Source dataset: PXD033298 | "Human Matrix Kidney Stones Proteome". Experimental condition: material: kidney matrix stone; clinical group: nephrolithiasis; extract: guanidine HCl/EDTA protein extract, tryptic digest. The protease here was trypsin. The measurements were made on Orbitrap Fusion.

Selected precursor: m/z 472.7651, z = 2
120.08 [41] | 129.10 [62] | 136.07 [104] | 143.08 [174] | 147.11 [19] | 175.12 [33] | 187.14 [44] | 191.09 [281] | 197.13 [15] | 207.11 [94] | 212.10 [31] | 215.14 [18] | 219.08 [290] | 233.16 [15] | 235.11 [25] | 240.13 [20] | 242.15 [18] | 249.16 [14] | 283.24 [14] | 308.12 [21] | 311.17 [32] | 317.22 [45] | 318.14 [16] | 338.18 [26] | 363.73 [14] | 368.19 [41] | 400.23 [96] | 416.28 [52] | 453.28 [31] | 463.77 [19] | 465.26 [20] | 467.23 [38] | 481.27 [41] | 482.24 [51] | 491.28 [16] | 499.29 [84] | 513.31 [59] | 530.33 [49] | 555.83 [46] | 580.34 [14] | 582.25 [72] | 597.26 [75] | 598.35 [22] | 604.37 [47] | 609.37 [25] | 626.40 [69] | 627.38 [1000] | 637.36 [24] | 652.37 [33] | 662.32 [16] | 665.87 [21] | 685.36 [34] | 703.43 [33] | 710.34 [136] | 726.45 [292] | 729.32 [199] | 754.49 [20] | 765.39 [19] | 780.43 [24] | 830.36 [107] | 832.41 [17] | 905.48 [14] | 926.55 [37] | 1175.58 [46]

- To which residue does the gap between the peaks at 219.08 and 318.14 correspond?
  The gap equals 99.06 and corresponds to valine (V), which has a residue mass of 99.07.

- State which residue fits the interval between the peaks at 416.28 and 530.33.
  The spacing comes out at 114.05. That corresponds to asparagine (N), residue mass 114.04.

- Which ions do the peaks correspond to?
  129.10: y(1)-18, 147.11: y(1), 191.09: a(2), 197.13: internal VP, 212.10: internal PN, 219.08: b(2), 311.17: internal VPN, 317.22: y(3), 318.14: b(3), 363.73: y(7)^2, 368.19: internal PNVG, 416.28: y(4), 481.27: internal PNVGL, 513.31: y(5)-17, 530.33: y(5), 627.38: y(6), 726.45: y(7)

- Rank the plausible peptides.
  SMVPNVGLK, probability 99%

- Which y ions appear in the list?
  y1, y3, y4, y5, y6 and y7.